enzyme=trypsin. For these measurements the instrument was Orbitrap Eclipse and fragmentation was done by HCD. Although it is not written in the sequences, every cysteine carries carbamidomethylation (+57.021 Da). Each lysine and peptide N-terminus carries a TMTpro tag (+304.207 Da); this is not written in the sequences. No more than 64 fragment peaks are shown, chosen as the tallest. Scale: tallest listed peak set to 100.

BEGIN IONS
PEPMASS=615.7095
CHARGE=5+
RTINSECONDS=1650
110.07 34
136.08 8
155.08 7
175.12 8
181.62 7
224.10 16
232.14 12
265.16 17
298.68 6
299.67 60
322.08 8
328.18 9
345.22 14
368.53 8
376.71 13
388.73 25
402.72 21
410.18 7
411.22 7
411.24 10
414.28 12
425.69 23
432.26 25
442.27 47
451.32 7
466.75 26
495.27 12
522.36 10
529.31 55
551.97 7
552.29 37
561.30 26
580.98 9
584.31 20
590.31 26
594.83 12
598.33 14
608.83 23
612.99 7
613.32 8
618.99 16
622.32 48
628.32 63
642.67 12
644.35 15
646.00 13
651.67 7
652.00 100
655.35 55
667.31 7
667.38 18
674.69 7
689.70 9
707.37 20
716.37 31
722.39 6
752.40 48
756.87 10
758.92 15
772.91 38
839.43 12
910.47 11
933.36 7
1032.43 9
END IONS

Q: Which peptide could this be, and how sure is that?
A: HPGAHQGNLASGLHSNAIASPGS[Phospho]PSLGR
Estimated confidence: near certain, 99%

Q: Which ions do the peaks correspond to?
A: 652.00: b17^3+, 628.32: b16^3+, 299.67: y6-H3PO4^2+, 655.35: y7-H3PO4, 529.31: y5, 752.40: y8-H3PO4, 442.27: b1, 772.91: b13^2+, 552.29: b8^2+, 110.07: H immonium, 716.37: b12^2+, 590.31: b15^3+, 466.75: b6^2+, 561.30: b14^3+, 432.26: y4, 425.69: y8^2+, 608.83: b9^2+, 402.72: b5^2+, 707.37: b12-H2O^2+, 667.38: b4, 265.16: y5^2+, 644.35: b10^2+, 345.22: y3, 598.33: y6-H3PO4, 376.71: y8-H3PO4^2+, 414.28: a1, 232.14: y2, 495.27: b7^2+, 839.43: y9-H3PO4, 910.47: y10-H3PO4, 689.70: b18^3+, 328.18: y7-H3PO4^2+, 368.53: b8^3+, 322.08: int. PGS[Phospho], 175.12: y1, 410.18: int. HSNA, 155.08: int. PG, 298.68: b3^2+

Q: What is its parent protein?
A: Tensin-1 (TNS1, Q9HBL0), residues 1379 to 1406.

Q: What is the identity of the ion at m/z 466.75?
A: The ion at m/z 466.75 is b6^2+, corresponding to the first 6 residues (HPGAHQ), charge 2+.

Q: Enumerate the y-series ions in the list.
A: y1, y2, y3, y4, y5 and y8.